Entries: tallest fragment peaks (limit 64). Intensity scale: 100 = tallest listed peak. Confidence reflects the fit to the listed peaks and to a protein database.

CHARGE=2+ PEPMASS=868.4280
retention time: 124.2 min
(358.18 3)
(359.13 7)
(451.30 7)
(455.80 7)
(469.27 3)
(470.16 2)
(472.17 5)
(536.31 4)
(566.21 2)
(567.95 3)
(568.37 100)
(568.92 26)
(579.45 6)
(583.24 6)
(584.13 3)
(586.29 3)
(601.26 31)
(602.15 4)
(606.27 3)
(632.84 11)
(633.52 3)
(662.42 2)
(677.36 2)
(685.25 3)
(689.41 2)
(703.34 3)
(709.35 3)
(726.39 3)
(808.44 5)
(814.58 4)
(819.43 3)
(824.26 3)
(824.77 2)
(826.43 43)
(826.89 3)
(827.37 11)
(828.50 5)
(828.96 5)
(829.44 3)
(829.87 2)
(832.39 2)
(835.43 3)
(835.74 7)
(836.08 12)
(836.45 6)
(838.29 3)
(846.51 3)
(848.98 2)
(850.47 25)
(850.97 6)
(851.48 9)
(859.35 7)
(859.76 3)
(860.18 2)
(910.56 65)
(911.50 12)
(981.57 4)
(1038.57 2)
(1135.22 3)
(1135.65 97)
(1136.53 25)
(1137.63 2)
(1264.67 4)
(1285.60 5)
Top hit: DQDLEPGAPSM[Oxidation]GAK[TMTpro], confident, 99%
Mods: oxidation on M11 and a TMTpro tag on K14 | Calculated mass: 1734.8419 Da | Mass error: -0.3 ppm | Backbone bonds with an ion: 9 of 13 | Protein match: Bifunctional glutamate/proline--tRNA ligase (EPRS1, P07814) | Protein's organism: Homo sapiens | Precursor neutral mass: 1734.841 Da | Residues whose order the peaks leave open: D1-D3, P9-S10, G12-A13
Peak annotations:
(358.18 3) none
(359.13 7) b3
(451.30 7) y1
(455.80 7) none
(469.27 3) none
(470.16 2) none
(472.17 5) b4
(536.31 4) none
(566.21 2) none
(567.95 3) none
(568.37 100) y9(2+)
(568.92 26) none
(579.45 6) y3
(583.24 6) b5-18
(584.13 3) none
(586.29 3) none
(601.26 31) b5
(602.15 4) b5 M+1
(606.27 3) none
(632.84 11) y10(2+)
(633.52 3) none
(662.42 2) none
(677.36 2) none
(685.25 3) none
(689.41 2) y11(2+)
(703.34 3) none
(709.35 3) none
(726.39 3) y4
(808.44 5) b8-18
(814.58 4) none
(819.43 3) none
(824.26 3) none
(824.77 2) none
(826.43 43) b8
(826.89 3) none
(827.37 11) none
(828.50 5) none
(828.96 5) none
(829.44 3) none
(829.87 2) none
(832.39 2) none
(835.43 3) none
(835.74 7) none
(836.08 12) none
(836.45 6) none
(838.29 3) none
(846.51 3) none
(848.98 2) none
(850.47 25) none
(850.97 6) none
(851.48 9) none
(859.35 7) none
(859.76 3) none
(860.18 2) none
(910.56 65) y6
(911.50 12) y6 M+1
(981.57 4) y7
(1038.57 2) y8
(1135.22 3) none
(1135.65 97) y9
(1136.53 25) y9 M+1
(1137.63 2) none
(1264.67 4) y10
(1285.60 5) b13

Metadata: The material is from Homo sapiens. Experimental condition: strain: Ramos; material: cells; extract: streptavidin enrichment of probe-labelled proteins (protein-directed ABPP); method: TMT multiplex, MS3, Orbitrap; multiplexed conditions: DMSO or competitors FWG-1A, FWG-1B, FWG-2A, FWG-2B (50 µM, 3 h) followed by alkyne probes FWG-3A, FWG-3B, FWG-4A, FWG-4B (10 µM, 1 h); fraction: 02. Enzyme used for proteolysis: trypsin. Fragmentation was carried out by CID. Fragment m/z values are accurate only to about 0.5.